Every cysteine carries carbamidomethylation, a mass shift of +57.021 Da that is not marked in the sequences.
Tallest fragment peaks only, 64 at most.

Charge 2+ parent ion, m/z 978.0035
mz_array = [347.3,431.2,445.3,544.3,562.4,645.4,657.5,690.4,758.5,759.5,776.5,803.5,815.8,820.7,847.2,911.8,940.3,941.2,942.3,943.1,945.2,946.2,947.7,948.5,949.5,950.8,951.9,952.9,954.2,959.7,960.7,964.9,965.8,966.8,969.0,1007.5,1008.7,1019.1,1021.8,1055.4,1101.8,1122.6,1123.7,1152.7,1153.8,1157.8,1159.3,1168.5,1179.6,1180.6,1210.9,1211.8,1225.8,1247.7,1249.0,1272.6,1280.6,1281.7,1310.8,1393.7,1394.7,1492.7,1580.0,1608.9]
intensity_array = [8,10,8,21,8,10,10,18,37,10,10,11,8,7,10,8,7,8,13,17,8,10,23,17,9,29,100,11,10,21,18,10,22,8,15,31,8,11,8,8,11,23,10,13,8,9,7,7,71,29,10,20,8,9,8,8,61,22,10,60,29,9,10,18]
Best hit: YVLSVITGDGFLDEVAEK (secure, 99%)
Mods: none; Error: -0.6 ppm; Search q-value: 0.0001; Neutral mass: 1953.992 Da; Residues whose order the peaks leave open: Y1-V2, G10-F11, D13-V15, A16-K18
Peaks accounted for:
* 1179.6 = y11
* 1280.6 = y12
* 1393.7 = y13
* 758.5 = b7-H2O
* 1007.5 = y9
* 1180.6 = y11 isotope
* 1394.7 = y13 isotope
* 1122.6 = y10
* 1281.7 = y12 isotope
* 544.3 = b5-H2O
* 690.4 = y6
* 1608.9 = b15
* 969.0 = prec-H2O(2+)
* 1152.7 = b11
* 803.5 = y7
* 657.5 = b6-H2O
* 1123.7 = y10 isotope
* 776.5 = b7
* 759.5 = b7-H2O isotope
* 847.2 = y16(2+)
* 1580.0 = y15
* 1492.7 = y14
* 1247.7 = b12-H2O
* 1153.8 = b11 isotope
* 445.3 = b4-H2O
* 562.4 = b5
* 1008.7 = y9 isotope
* 347.3 = y3

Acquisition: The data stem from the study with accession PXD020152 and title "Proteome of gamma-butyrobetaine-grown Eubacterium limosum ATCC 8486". The material is from Eubacterium limosum. Recorded for this sample: strain: ATCC 8486; genome: CP019962.1; material: cells; treatment: gamma-butyrobetaine as growth substrate; dose: 50 mM; medium: defined anaerobic low salt medium. The protein sample was treated with trypsin for digestion. Acquisition instrument: Orbitrap Fusion. Fragment tolerance: 0.5 m/z.